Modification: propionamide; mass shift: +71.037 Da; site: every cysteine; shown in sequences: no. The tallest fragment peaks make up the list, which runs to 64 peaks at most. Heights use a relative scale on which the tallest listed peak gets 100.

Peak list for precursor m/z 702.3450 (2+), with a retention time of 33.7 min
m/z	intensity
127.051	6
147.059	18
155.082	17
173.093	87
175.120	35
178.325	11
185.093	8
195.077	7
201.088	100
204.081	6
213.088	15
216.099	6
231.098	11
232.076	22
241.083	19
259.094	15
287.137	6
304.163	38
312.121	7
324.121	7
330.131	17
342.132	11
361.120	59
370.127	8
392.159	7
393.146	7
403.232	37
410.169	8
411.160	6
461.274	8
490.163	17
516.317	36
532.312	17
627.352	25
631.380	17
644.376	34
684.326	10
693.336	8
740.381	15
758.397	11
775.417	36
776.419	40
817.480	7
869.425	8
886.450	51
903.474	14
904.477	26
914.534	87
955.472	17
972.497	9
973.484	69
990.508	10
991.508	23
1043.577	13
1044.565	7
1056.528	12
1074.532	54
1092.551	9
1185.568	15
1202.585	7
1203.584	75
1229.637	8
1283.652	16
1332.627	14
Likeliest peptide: CGEEPSVVANTVK (0.99)
Calculated monoisotopic mass: 1402.6762 Da; Error: -0.6 ppm; Cleavages seen: 8 of 12; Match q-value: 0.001; Neutral mass: 1402.675 Da; Specificity: one end was not made by the enzyme
Labelled peaks: a1 147.059, a2 204.081, b2 232.076, int(ANT) 287.137, b3 361.120, y4 461.274, b4 490.163, y5 532.312, y6 631.380, y8 817.480, y9 914.534, y10 1043.577, y12 1229.637

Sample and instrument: Experimental condition: organism: Arabidopsis thaliana; material: recombinant DMC1 protein purified from Escherichia coli; treatment: in vitro ubiquitination assay. The digesting enzyme was trypsin. Instrument | Orbitrap Fusion Lumos.